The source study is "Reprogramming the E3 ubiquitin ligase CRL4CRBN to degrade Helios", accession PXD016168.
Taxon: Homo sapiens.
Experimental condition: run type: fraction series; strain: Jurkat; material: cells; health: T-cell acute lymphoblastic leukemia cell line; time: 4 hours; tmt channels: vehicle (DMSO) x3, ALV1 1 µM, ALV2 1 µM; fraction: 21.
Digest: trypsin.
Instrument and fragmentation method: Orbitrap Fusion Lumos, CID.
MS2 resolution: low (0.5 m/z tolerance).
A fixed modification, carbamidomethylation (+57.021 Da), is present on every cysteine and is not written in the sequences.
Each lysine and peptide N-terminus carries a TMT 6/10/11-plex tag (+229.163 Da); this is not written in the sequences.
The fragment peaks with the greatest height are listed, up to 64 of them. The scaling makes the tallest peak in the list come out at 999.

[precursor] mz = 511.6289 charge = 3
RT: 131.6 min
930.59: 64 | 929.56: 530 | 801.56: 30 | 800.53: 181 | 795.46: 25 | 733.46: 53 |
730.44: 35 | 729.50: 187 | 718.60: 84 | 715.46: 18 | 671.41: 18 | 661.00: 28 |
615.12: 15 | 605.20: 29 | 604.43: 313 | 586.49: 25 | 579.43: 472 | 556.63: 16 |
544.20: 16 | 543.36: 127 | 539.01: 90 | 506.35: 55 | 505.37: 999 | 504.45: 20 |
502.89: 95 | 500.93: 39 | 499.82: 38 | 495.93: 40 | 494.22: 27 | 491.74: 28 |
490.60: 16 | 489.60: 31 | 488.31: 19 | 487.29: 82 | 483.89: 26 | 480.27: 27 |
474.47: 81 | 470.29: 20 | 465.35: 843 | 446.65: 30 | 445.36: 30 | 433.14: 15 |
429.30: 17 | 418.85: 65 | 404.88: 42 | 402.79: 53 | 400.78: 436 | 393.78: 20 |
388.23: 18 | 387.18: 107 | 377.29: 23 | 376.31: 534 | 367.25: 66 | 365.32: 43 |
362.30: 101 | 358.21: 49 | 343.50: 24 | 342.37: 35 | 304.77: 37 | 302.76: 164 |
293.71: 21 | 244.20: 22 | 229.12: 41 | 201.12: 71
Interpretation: EAIWAEVEK
Confidence in the match: confident, 99%
Competing matches: -
Modifications: only the fixed ones; Precursor mass error: -0.2 ppm; Intensity explained: 77%; Bond coverage: 6 of 8; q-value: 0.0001; Observed mass: 1531.865 Da; Order taken from the database: E1-I3
Ions assigned: y3^2 = 302.76, b4^2 = 365.32, y4^2 = 367.25, y1 = 376.31, y1 isotope = 377.29, b5^2 = 400.78, y5^2 = 402.79, b6^2 = 465.35, y6^2 = 495.93, y2 = 505.37, y2 isotope = 506.35, b3 = 543.36, b3 isotope = 544.20, b8^2 = 579.43, y3-H2O = 586.49, y3 = 604.43, b4 = 729.50, b4 isotope = 730.44, y4 = 733.46, b5 = 800.53, b5 isotope = 801.56, b6 = 929.56, b6 isotope = 930.59